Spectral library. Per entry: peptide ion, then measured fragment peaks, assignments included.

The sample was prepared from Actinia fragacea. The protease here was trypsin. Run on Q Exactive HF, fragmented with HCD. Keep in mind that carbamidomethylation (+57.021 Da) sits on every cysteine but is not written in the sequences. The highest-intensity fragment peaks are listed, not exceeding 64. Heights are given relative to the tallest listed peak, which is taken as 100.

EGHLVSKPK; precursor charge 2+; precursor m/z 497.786
'101.071','10'
'102.055','18' a1
'104.053','7'
'110.071','87' H immonium
'116.070','9'
'120.081','12'
'129.102','100' y1-H2O
'130.086','15' y1-NH3
'136.075','37'
'138.065','7'
'141.102','6'
'147.112','33' y1
'155.081','7'
'158.092','6'
'159.112','21' internal VS-CO
'169.096','7' internal VS-H2O
'175.118','21'
'179.048','8'
'181.097','7'
'183.112','7'
'187.107','12' internal VS
'195.087','8' internal GH
'200.139','18'
'210.312','14'
'216.133','24' internal SK
'226.154','23' y2-H2O
'238.117','7'
'240.133','7'
'244.165','67' y2
'246.155','6'
'251.149','10' internal HL
'262.085','7'
'278.123','7'
'306.119','21' b3-H2O
'307.141','7'
'310.168','8'
'324.129','41' b3
'384.217','13'
'391.206','10'
'404.754','26' y7²⁺
'408.189','9'
'409.218','6' a4
'415.727','6' b8-H2O²⁺
'419.201','14' b4-H2O
'433.265','11' y8²⁺
'437.212','12' b4
'459.291','16' y4
'479.774','9'
'488.780','32' p-H2O²⁺
'489.792','7'
'518.270','8' b5-H2O
'536.279','12' b5
'558.359','33' y5
'606.294','9'
'618.323','16'
'619.328','24'
'670.371','7'
'671.444','29' y6
'705.347','13'
'733.393','8' b7-H2O
'767.327','18'
'767.424','8'
'807.409','16'
'894.440','15'
How sure: very high

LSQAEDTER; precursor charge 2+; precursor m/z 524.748
'101.071','35' Q immonium
'102.055','7' E immonium
'103.931','2'
'105.066','9'
'110.071','5'
'118.086','2'
'125.107','3'
'129.102','6'
'147.112','2'
'154.097','2'
'155.081','6'
'155.117','5'
'158.092','2' y1-NH3
'172.107','2' internal QA-CO
'173.128','23' a2
'175.118','18' y1
'181.060','4'
'182.092','2'
'183.076','8'
'183.112','5' b2-H2O
'188.103','2' internal SQ-CO
'198.087','2' internal SQ-H2O
'199.071','3'
'200.102','2' internal QA
'200.138','2'
'201.123','14' b2
'211.264','2'
'211.276','2'
'216.097','15' internal SQ
'225.098','2'
'226.081','2'
'287.134','5' y2-NH3
'304.160','6' y2
'311.169','8' b3-H2O
'312.117','3'
'329.180','4' b3
'387.198','2' y3-H2O
'400.218','2' b4
'405.207','29' y3
'407.171','2'
'415.684','37' y7-H2O²⁺
'424.688','3' y7²⁺
'436.175','3'
'459.690','4' y8-NH3²⁺
'468.205','2' y8²⁺
'502.222','2' y4-H2O
'503.207','2' y4-NH3
'520.234','28' y4
'631.264','6' y5-H2O
'632.257','2'
'649.276','40' y5
'702.302','3' y6-H2O
'703.291','2' y6-NH3
'720.312','100' y6
'813.335','2'
'830.360','9' y7-H2O
'831.345','23' y7-NH3
'848.370','31' y7
'882.349','2'
'900.367','5'
'917.388','9' y8-H2O
'935.402','56' y8
'945.391','7'
'946.383','3'
How sure: very high

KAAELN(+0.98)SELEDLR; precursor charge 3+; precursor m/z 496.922
'101.071','18'
'102.055','56' E immonium
'104.053','23'
'110.071','44'
'120.081','61'
'129.065','11'
'129.102','81'
'130.065','11'
'130.086','27'
'136.075','100'
'141.102','21'
'147.112','47'
'155.081','15'
'157.133','14'
'159.091','27'
'171.076','12'
'173.128','11'
'175.118','40' y1
'183.149','21'
'185.091','18'
'187.107','26'
'187.143','11'
'193.097','12'
'197.128','15'
'199.107','34'
'201.123','23'
'211.143','25'
'213.086','22'
'213.122','75'
'215.102','11'
'215.139','25'
'217.081','14'
'226.118','12'
'227.102','22'
'229.117','13'
'235.107','15'
'243.133','13'
'244.165','13'
'251.148','11'
'263.102','11'
'272.174','14'
'288.202','70' y2
'303.784','23'
'312.176','11'
'333.191','26'
'400.217','12' b4
'403.228','13' y3
'419.190','14'
'452.195','10'
'462.161','56'
'469.203','17'
'504.239','16'
'515.281','15'
'532.269','36' y4
'545.269','22' y9²⁺
'610.329','13'
'628.325','13' b6
'645.356','45' y5
'671.370','11'
'779.385','12'
'796.503','15'
'826.264','22'
'844.400','21' b8
'895.400','12'
How sure: very high

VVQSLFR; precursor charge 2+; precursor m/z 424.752
'101.071','16' Q immonium
'102.055','11'
'110.071','15'
'116.070','4'
'120.080','60' F immonium
'129.102','28'
'130.050','4'
'130.065','5'
'130.086','12'
'136.075','21'
'143.117','7'
'147.076','7'
'147.112','26'
'155.081','4'
'158.092','6' y1-NH3
'159.091','14'
'159.112','72'
'169.133','4'
'171.112','5'
'171.148','81' a2
'173.128','8' internal SL-CO
'175.118','27' y1
'183.112','7' internal SL-H2O
'185.164','4'
'187.107','12'
'187.143','42'
'197.127','6'
'199.107','10'
'199.143','15' b2
'201.123','16' internal SL
'215.138','9'
'224.111','5'
'225.122','9'
'228.134','4' internal VQ
'278.152','6'
'279.686','4'
'294.143','5'
'300.641','5'
'303.773','4'
'303.790','4'
'305.159','6' y2-NH3
'310.175','8' b3-NH3
'316.678','16' y5-H2O²⁺
'322.186','10' y2
'331.669','22'
'367.175','15'
'385.185','16'
'435.269','6' y3
'464.230','12'
'471.259','4'
'520.245','4'
'520.284','13'
'522.302','43' y4
'565.276','11'
'586.284','6'
'589.329','4'
'591.282','5'
'617.303','6'
'632.348','18' y5-H2O
'633.330','18' y5-NH3
'634.328','32'
'650.359','100' y5
'662.329','24'
'749.427','20' y6
How sure: very high

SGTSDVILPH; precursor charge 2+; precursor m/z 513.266
'110.071','12' H immonium
'113.071','2'
'117.066','5' a2
'129.102','2'
'133.042','2'
'136.075','2'
'143.081','2'
'145.060','10' b2
'147.112','2'
'156.076','35' y1
'157.060','2'
'159.076','5' internal GT
'161.091','4' internal TS-CO
'171.076','5' internal TS-H2O
'173.128','19'
'189.086','3' internal TS
'200.102','12'
'201.086','2'
'202.081','2'
'203.065','2' internal SD
'210.209','2'
'211.143','2' internal LP
'215.102','2' internal DV
'218.113','3' a3
'228.097','7' b3-H2O
'235.118','31' y2-H2O
'246.107','9' b3
'253.128','100' y2
'268.092','2'
'270.108','2'
'286.102','6' internal TSD-H2O
'287.134','3'
'291.165','2'
'297.118','3'
'302.133','6' internal SDV
'304.112','3' internal TSD
'315.129','5' b4-H2O
'328.185','4' internal DVI
'343.123','2'
'366.212','14' y3
'387.223','2'
'391.089','2'
'412.144','7'
'415.217','5' internal SDVI
'423.227','3'
'430.155','8' b5-H2O
'432.233','2' y8-H2O²⁺
'442.191','2'
'448.164','3' b5
'460.744','3' y9-H2O²⁺
'477.243','2'
'479.295','10' y4
'501.228','2'
'511.215','2'
'529.222','7' b6-H2O
'547.232','2' b6
'555.277','2'
'578.363','6' y5
'624.295','2'
'642.306','4' b7-H2O
'645.333','5'
'693.390','6' y6
'780.420','6' y7
'824.365','2'
How sure: very high

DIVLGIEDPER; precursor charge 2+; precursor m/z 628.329
'102.055','3' E immonium
'110.071','3'
'120.080','10'
'129.102','6'
'130.086','3'
'136.075','13'
'143.118','3' internal LG-CO
'147.112','5'
'156.101','2'
'159.769','2'
'169.097','2'
'170.353','2'
'171.112','4' internal LG
'175.118','20' y1
'176.106','2'
'183.113','2'
'185.164','14' internal IV-CO
'187.143','3'
'197.128','2'
'201.123','68' a2
'211.143','2'
'213.159','7' internal IV
'215.138','3'
'223.107','2'
'229.117','100' b2
'249.159','4'
'270.180','3' internal VLG
'277.153','2'
'283.164','5'
'286.138','3'
'303.785','5'
'304.161','3' y2
'328.185','46' b3
'371.227','3'
'377.147','2'
'384.186','8' y3-NH3
'385.207','3'
'399.222','4'
'401.213','79' y3
'401.243','2'
'408.189','2'
'411.258','2'
'422.722','4'
'454.231','2'
'464.735','2' y8²⁺
'470.295','3' a5
'498.290','6' b5
'516.238','9' y4
'539.810','2'
'573.361','2'
'611.311','3'
'645.281','22' y5
'686.443','2'
'758.366','15' y6
'762.437','2'
'797.467','2'
'815.386','100' y7
'816.473','2'
'928.469','62' y8
'979.540','3'
'1027.537','22' y9
'1056.924','2'
'1083.567','2'
'1143.328','2'
How sure: very high